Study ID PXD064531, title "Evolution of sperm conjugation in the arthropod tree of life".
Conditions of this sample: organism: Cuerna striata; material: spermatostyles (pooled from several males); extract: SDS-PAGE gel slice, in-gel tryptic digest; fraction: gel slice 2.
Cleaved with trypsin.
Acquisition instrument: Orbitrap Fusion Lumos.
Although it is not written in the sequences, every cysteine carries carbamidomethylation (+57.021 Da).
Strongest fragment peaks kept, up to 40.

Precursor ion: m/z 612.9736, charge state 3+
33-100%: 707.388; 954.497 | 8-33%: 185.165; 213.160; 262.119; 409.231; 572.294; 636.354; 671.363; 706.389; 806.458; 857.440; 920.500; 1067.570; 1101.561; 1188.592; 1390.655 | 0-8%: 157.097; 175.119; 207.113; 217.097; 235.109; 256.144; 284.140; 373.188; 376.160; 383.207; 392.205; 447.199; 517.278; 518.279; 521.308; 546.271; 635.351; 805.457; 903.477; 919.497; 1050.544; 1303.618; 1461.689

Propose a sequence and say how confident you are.
* IVYASDSFPWVYPHR: 99%

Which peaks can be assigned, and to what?
175.119 = y1, 409.231 = y3, 572.294 = y4, 671.363 = y5, 857.440 = y6, 954.497 = y7, 1101.561 = y8, 1188.592 = y9, 1303.618 = y10, 1390.655 = y11, 1461.689 = y12, 213.160 = b2, 392.205 = y3-NH3, 185.165 = a2, 207.113 = int(YA-CO), 235.109 = int(YA), 256.144 = int(PW-CO), 284.140 = int(PW), 383.207 = int(PWV), 546.271 = int(PWVY)
Likely interfering peptide: GVFNVANNFLK, 2+, precursor 611.83. Ions: 157.097 = b2, 517.278 = b5, 521.308 = y4, 635.351 = y5, 706.389 = y6, 805.457 = y7, 919.497 = y8